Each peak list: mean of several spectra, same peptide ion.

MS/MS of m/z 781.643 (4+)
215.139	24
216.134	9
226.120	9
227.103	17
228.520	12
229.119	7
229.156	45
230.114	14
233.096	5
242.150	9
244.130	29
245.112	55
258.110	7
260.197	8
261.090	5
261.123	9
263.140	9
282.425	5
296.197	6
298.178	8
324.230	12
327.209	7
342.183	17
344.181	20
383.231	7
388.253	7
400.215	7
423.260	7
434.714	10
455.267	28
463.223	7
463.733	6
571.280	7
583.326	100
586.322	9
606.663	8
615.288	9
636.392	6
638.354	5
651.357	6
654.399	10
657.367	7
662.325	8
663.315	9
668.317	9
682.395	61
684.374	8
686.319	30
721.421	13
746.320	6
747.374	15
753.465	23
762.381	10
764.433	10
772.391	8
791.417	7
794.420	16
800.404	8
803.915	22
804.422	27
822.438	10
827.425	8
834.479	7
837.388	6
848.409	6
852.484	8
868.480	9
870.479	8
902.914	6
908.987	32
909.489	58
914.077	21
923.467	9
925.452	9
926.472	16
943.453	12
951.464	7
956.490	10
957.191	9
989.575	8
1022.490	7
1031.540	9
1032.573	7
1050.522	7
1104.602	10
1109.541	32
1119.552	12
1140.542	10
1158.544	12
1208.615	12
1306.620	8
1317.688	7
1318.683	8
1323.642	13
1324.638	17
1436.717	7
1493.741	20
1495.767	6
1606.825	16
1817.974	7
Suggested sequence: SPLMGEAISGASGFP(+15.99)IVGLDVWEHAYYLK
Confidence in the match: near certain, 99%
Chemical formula: C145H215N33O42S; Monoisotopic mass: 3122.5423 Da; Intensity explained: 24%; Bond coverage: 17 of 28; Residues the ladder does not order: S1-L3, M4-E6, I8-S9, A11-G13, F14-V17, L28-K29
Marked peaks: 260.197 y2, 423.260 y3, 586.322 y4, 657.367 y5, 794.420 y6, 923.467 y7, 1109.541 y8, 1208.615 y9, 1323.642 y10, 662.325 y10^2, 1436.717 y11, 1493.741 y12, 747.374 y12^2, 1119.552 y20^2, 298.178 b3, 615.288 b6, 686.319 b7, 943.453 b10, 1158.544 b13, 1306.620 y10-NH3, 668.317 b7-H2O, 925.452 b10-H2O, 1140.542 b13-H2O, 258.110 int(GEA), 342.183 int(PLM), 383.231 int(P(+15.99)IVG), 1324.638 y10 iso1

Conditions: Sample source (organism): Escherichia coli. Fragmented by HCD.